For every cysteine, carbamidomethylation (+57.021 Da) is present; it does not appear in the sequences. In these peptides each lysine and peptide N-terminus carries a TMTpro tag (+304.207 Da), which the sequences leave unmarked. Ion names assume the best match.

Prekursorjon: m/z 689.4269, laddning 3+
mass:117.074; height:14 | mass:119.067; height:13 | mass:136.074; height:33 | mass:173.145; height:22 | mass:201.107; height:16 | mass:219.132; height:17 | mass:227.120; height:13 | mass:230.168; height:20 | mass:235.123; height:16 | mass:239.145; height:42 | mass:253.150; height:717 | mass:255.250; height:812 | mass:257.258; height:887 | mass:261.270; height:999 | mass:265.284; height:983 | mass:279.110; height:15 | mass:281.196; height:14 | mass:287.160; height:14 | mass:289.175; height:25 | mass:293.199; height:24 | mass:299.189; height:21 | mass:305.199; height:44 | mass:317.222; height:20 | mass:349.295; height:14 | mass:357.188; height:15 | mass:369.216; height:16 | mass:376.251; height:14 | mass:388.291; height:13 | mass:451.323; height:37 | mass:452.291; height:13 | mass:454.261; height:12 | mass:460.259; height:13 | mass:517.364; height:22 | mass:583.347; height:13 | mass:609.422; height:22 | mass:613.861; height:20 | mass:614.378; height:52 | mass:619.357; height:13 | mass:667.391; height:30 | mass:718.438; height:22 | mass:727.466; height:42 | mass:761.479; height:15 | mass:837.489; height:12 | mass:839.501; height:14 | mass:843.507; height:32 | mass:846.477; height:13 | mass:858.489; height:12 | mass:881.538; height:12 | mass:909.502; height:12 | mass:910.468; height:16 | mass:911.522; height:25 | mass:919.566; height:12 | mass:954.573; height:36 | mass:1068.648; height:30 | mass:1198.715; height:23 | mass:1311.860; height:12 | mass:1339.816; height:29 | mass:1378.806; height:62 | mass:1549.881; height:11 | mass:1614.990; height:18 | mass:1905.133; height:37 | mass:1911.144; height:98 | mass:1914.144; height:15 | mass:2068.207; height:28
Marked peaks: 451.323 y1 | 614.378 y2 | 727.466 y3 | 1068.648 y6 | 1614.990 y9 | 452.291 b1 | 613.861 b6^2+ | 1339.816 b7 | 954.573 y5-NH3 | 718.438 b8-NH3^2+ | 136.074 imm(Y)
Candidate sequences:
* FGGKPMIIYK (moderate, 75%)
* another sequence or form (very low, 25%)
Precursor neutral mass: 2065.259 Da

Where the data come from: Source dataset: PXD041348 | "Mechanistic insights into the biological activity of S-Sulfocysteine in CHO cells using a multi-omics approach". The sample analysed here came from Cricetulus griseus. Experimental condition: run type: fraction series; strain: CHO-K1 GS; material: cells; extract: tryptic peptides, high pH reversed-phase fraction; fraction: fraction 4. Proteolysis was carried out with trypsin. Mass spectrometer: timsTOF Pro.